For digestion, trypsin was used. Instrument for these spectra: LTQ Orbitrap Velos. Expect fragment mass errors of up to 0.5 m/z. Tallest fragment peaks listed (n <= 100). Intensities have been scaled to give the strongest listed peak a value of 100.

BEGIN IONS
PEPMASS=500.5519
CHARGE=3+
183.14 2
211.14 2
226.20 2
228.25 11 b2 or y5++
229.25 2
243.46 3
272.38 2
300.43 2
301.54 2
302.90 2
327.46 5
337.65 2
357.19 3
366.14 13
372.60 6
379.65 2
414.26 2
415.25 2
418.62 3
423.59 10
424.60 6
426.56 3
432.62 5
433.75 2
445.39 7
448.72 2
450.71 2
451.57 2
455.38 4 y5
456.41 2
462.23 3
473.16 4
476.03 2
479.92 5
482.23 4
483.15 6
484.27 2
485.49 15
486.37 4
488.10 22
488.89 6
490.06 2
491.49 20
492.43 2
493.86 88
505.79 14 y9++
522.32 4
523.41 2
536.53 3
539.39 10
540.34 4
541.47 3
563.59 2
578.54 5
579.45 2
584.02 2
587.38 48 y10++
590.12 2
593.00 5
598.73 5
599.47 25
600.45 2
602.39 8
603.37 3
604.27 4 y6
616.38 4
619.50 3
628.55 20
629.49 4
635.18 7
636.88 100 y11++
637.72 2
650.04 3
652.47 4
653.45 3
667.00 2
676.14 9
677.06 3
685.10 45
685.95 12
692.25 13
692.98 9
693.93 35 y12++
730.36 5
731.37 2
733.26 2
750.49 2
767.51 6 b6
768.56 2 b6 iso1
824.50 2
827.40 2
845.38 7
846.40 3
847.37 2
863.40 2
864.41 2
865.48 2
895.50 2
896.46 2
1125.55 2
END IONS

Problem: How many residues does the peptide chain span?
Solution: It has 13 residues.

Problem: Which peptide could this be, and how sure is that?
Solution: INVYYNEC[Methylthio]GGGHK (confidence 0.99)